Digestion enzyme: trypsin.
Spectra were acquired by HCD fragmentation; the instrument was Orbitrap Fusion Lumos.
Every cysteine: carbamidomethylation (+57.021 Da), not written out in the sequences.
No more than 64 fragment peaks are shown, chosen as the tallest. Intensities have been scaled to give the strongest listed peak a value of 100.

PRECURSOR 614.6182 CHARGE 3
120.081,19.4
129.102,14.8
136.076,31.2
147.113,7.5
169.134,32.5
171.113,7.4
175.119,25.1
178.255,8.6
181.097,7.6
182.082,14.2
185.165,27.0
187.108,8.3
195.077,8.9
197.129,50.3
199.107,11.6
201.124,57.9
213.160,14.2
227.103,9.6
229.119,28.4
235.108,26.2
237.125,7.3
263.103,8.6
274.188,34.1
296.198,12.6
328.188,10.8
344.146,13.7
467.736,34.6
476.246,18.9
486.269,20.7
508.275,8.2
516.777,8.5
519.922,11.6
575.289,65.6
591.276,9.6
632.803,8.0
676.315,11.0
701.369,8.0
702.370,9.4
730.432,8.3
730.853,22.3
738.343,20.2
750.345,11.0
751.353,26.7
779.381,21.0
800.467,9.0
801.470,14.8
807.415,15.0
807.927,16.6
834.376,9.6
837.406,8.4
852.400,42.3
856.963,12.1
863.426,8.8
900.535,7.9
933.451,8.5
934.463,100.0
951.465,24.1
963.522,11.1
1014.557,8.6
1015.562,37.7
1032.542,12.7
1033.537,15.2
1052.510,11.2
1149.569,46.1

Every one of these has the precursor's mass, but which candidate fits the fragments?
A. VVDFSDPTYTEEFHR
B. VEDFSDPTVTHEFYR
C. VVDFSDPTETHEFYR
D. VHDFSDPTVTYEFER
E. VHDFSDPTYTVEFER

B
Matched b and y ions by option: 2 for A, 11 for B, 4 for C, 2 for D and 2 for E.

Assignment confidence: 0.99
Fragment ions: 120.081: immonium F; 136.076: immonium Y; 175.119: y1; 201.124: a2; 229.119: b2; 344.146: b3; 575.289: y9^2; 632.803: y10^2; 676.315: y11^2; 751.353: y5; 852.400: y6; 933.451: y7-18; 951.465: y7; 1052.510: y8; 1149.569: y9